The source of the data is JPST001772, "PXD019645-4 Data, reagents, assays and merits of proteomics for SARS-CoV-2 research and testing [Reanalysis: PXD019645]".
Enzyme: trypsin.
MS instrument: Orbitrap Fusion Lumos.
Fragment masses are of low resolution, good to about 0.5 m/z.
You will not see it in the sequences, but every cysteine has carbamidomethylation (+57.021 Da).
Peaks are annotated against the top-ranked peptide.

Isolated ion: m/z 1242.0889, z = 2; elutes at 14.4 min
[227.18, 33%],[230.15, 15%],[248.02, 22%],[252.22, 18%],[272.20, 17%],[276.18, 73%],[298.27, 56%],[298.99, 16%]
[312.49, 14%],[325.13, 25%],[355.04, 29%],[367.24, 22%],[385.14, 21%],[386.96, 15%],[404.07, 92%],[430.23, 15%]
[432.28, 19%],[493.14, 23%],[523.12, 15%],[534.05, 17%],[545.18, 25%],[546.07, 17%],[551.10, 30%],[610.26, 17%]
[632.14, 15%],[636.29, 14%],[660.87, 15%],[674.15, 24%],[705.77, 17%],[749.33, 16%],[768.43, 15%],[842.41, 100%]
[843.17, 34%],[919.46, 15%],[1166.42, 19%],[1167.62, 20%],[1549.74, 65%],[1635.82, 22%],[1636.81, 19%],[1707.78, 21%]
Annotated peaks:
272.20 → y2
432.28 → y3
545.18 → y4
674.15 → y5
842.41 → y7
1166.42 → y10
1635.82 → y15
276.18 → b2
404.07 → b3
551.10 → b4
386.96 → b3-NH3
534.05 → b4-NH3
248.02 → a2
523.12 → a4
749.33 → a6
1636.81 → y15 13C
Peptide call: DCQFPEASPATLPVQPAELCPR (90%)
Mods: only the fixed ones; Calculated mass: 2482.1621 Da; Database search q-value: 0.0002; Precursor neutral mass: 2482.163 Da; Residues the ladder does not order: D1-C2, P5-A7, S8-L12, P13-Q15, P16-A17, P21-R22